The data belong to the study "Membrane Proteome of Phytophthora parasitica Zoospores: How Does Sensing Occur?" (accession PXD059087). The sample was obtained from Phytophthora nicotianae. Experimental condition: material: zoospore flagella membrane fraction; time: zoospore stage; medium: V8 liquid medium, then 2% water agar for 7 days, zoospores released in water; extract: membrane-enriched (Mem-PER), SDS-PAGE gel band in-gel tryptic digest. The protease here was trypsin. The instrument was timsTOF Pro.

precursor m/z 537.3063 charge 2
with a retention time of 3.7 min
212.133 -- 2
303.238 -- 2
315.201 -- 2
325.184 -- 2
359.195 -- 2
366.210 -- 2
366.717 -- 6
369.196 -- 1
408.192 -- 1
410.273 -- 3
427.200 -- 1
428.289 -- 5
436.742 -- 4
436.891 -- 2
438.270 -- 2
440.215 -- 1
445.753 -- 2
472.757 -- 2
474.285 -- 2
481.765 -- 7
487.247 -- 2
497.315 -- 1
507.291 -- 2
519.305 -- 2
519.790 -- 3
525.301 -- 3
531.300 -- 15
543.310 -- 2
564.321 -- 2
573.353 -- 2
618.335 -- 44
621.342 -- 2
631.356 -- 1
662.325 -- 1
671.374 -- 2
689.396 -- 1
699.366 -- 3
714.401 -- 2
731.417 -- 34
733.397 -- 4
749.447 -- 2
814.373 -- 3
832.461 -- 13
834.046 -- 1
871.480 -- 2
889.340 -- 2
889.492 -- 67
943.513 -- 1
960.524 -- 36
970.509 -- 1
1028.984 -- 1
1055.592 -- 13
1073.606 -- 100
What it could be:
  LAGTLSGGNKR [very high, 99%]
Modified residues: none; Mass error: -0.8 ppm; Matched intensity: 79%; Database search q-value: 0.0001; Stretches of unproven order: G8-R11
Peak assignments: {"p": 1073.606, "y9": 889.492, "y6": 618.335, "y10": 960.524, "y7": 731.417, "y5": 531.300, "y8": 832.461, "b6-H2O": 525.301, "b6": 543.310, "y7^2+": 366.210, "y9-H2O": 871.480, "int GTLS": 359.195, "b5-H2O": 438.270, "y4": 474.285, "b4-H2O": 325.184, "y7-NH3": 714.401, "y10-NH3": 943.513}